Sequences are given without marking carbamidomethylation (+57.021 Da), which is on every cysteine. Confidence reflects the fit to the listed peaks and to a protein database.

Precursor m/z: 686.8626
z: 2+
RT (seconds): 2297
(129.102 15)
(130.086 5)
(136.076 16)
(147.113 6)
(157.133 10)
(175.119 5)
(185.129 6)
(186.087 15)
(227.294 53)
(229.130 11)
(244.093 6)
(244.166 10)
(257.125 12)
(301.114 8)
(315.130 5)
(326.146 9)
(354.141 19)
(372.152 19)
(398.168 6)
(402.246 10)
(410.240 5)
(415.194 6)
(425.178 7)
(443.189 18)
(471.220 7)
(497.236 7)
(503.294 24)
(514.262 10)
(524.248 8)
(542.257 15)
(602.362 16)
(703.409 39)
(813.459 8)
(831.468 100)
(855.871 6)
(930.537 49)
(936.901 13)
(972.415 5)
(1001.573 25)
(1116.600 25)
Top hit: AGGADAVQTVTGGLR
Reliability: 0.99
PTMs: none
Precursor mass error: +0.0 ppm
Share of listed intensity explained: 72%
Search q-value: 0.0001
Source protein: EH domain-containing protein 4 (EHD4, Q9H223)
Protein positions: 15-29
Organism: Homo sapiens
Measured neutral mass: 1371.711 Da
Order taken from the database: A1-G3, G12-L14
Fragment annotation: 175.119 [y1 +R]; 402.246 [y4 +GGL]; 503.294 [y5 +T]; 602.362 [y6 +V]; 703.409 [y7 +T]; 831.468 [y8 +Q]; 930.537 [y9 +V]; 1001.573 [y10 +A]; 1116.600 [y11 +D]; 186.087 [b3 +AGG]; 257.125 [b4 +A]; 372.152 [b5 +D]; 443.189 [b6 +A]; 542.257 [b7 +V]; 813.459 [y8-H2O]; 354.141 [b5-H2O]; 425.178 [b6-H2O]; 524.248 [b7-H2O]; 229.130 [a4]; 415.194 [a6]; 514.262 [a7]; 244.093 [int(GAD)]; 301.114 [int(GGAD)]; 315.130 [int(GADA)]

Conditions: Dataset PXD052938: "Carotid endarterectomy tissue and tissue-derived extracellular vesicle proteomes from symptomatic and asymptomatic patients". The sample is from Homo sapiens. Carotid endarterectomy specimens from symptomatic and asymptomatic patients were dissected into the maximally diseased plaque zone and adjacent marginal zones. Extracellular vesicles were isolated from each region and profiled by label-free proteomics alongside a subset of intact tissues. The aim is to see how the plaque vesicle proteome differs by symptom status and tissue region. Protein digestion was performed with trypsin. Peptides were fragmented with HCD and the spectra were recorded on Orbitrap Exploris 480.